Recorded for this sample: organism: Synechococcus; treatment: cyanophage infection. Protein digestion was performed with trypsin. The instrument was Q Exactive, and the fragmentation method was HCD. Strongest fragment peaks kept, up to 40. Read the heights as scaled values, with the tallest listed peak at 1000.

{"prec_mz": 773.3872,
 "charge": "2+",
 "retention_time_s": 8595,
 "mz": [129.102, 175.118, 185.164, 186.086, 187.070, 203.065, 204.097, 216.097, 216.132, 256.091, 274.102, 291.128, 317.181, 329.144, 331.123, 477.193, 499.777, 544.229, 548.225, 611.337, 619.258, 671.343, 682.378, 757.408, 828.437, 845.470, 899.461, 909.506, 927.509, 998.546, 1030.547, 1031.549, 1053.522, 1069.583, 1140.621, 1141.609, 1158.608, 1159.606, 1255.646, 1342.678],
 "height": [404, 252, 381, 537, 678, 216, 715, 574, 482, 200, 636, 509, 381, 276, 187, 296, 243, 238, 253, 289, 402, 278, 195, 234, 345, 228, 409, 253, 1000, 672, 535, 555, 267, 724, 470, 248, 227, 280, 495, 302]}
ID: SKTPLTEAVAAADSQG
Confidence: 0.99
Mods: none; Chemical formula: C64H108N18O26; Monoisotopic mass: 1544.7682 Da; Error: -5.4 ppm; Explained intensity: 68%; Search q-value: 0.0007; Residues whose order the peaks leave open: S1-K2, P4-E7, Q15-G16
Peak assignments:
186.086	y2-H2O
187.070	y2-NH3
203.065	DS internal
204.097	y2
216.097	SQ internal
216.132	b2
274.102	y3-NH3
291.128	y3
317.181	b3
329.144	AAAD internal
331.123	DSQ internal
477.193	y5
499.777	b10++
548.225	y6
611.337	b6-NH3
757.408	b7
828.437	b8
909.506	b9-H2O
927.509	b9
998.546	b10
1069.583	b11
1140.621	b12
1255.646	b13
1342.678	b14